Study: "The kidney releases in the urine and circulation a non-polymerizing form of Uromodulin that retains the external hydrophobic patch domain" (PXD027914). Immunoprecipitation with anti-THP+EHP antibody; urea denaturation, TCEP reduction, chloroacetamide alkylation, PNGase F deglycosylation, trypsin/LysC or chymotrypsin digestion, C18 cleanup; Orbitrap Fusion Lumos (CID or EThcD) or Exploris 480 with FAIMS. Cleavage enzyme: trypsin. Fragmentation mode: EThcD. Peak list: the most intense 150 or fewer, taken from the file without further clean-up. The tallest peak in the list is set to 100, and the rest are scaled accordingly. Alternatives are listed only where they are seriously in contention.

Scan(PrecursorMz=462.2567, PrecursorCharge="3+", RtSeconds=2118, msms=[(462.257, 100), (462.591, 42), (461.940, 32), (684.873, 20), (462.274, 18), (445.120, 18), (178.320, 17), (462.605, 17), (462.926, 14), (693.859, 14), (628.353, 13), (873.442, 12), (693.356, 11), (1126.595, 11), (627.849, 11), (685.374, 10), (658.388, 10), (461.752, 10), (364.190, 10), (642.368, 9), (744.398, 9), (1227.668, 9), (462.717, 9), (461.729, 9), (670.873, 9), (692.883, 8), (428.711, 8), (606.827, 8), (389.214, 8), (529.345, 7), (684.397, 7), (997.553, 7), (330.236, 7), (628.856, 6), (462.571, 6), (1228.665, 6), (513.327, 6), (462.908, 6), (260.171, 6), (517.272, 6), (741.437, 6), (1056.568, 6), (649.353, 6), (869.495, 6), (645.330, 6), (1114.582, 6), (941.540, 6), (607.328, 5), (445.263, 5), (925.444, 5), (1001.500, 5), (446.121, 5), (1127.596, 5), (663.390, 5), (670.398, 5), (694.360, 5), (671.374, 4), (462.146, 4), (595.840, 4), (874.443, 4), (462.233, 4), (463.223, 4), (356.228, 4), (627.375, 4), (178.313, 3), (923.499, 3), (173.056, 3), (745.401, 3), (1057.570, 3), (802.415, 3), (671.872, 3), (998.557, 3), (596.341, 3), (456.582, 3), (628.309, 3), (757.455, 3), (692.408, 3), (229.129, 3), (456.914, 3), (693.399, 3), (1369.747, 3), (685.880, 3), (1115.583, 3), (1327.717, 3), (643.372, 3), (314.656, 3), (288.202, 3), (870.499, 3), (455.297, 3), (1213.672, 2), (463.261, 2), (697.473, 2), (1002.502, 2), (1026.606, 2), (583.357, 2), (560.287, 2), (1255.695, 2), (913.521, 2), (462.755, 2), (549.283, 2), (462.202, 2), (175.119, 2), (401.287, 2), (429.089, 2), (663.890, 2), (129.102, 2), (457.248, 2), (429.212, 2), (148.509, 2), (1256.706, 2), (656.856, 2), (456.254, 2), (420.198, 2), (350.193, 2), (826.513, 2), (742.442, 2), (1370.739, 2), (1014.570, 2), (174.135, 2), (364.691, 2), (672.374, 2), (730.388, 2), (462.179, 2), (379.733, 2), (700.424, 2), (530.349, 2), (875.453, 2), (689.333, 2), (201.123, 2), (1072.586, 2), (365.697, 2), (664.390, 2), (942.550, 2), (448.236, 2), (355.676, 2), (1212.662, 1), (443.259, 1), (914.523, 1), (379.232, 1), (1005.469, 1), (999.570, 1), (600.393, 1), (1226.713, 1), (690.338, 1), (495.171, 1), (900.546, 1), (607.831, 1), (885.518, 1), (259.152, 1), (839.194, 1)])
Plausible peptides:
1) GGKEQQVEQILR | secure, 99%
PTMs: none
Theoretical neutral mass: 1383.7470 Da
Error: +0.9 ppm
Matched intensity: 48%
Bonds covered: 10 of 11
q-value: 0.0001
What each peak is:
  175.119 y1
  260.171 c3
  288.202 y2
  314.656 b6^2
  355.676 b7-17^2
  364.190 b7^2
  364.691 b7^2 M+1
  379.232 y6^2
  389.214 c4
  401.287 y3
  420.198 b8-17^2
  428.711 b8^2
  429.212 b8^2 M+1
  443.259 y7^2
  456.254 precursor-18^3
  456.582 precursor-17^3
  456.914 precursor-17^3 M+1
  457.248 precursor-17^3 M+2
  462.257 precursor^3
  462.591 precursor^3 M+1
  513.327 z4
  517.272 c5
  529.345 y4
  530.349 y4 M+1
  549.283 b10^2
  627.849 z10^2
  628.309 b6
  628.353 z10^2 M+1
  628.856 z10^2 M+2
  642.368 z5
  643.372 z5 M+1
  645.330 c6
  658.388 y5
  692.883 precursor^2
  741.437 z6
  742.442 z6+1
  744.398 c7
  745.401 c7 M+1
  757.455 y6
  869.495 z7
  870.499 z7+1
  873.442 c8
  874.443 c8 M+1
  875.453 c8 M+2
  885.518 y7
  997.553 z8
  998.557 z8+1
  1001.500 c9
  1002.502 c9 M+1
  1114.582 c10
  1115.583 c10 M+1
  1126.595 z9
  1127.596 z9 M+1
  1227.668 c11
  1228.665 c11 M+1
  1255.695 z10+1
  1256.706 z10+1 M+1